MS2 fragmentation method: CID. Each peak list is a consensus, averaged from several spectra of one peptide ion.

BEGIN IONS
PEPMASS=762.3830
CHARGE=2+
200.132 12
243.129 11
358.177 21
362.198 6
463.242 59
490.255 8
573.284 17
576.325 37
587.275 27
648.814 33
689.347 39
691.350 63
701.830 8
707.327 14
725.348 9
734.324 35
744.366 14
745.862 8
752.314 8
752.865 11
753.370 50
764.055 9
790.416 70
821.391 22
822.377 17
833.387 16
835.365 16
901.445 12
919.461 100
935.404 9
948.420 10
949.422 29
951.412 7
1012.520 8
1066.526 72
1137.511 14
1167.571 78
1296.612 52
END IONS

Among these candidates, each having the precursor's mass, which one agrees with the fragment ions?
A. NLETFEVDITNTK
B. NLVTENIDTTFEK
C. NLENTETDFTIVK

Selected: A, NLETFEVDITNTK.

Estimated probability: 99%
Fragment assignments: {"919.46": "y8", "1167.57": "y10", "1066.53": "y9", "790.42": "y7", "691.35": "y6", "463.24": "y4", "1296.61": "y11", "753.37": "precursor-H2O 2+", "576.33": "y5", "734.32": "b6", "648.81": "y11 2+", "587.28": "b5-H2O", "833.39": "b7", "901.45": "y8-H2O", "243.13": "internal LE", "948.42": "b8", "362.20": "y3"}